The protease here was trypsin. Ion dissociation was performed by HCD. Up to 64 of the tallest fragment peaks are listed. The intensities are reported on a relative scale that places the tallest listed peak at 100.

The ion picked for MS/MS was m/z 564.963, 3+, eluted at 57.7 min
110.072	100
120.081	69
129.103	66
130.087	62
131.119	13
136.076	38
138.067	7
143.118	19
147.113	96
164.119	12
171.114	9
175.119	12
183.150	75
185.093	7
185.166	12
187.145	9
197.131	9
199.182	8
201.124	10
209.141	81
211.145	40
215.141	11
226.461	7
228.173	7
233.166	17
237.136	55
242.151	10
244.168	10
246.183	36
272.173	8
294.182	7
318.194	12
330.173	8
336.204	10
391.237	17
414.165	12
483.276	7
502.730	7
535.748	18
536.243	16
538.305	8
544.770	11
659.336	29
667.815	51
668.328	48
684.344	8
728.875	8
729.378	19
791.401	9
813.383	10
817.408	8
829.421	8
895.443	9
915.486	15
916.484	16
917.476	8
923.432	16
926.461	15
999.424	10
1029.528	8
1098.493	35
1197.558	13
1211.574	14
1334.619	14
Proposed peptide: HVVFGQVLEGMDIVK with a sodium ion in place of a proton (+21.982 Da); the site is not settled
Reliability: 90%
Close rivals: nothing close
Observed mass: 1691.867 Da
Assignments: y1+ 147.113, y2+ 246.183, y7+ 813.383, y8+ 926.461, y13++ 728.875, b2+ 237.136, b3+ 336.204, b4+ 483.276, b12+ 1334.619, b12++ 667.815, y1-H2O+ 129.103, y1-NH3+ 130.087, y2-H2O+ 228.173, b3-H2O+ 318.194, a2+ 209.141, imm. H 110.072, imm. F 120.081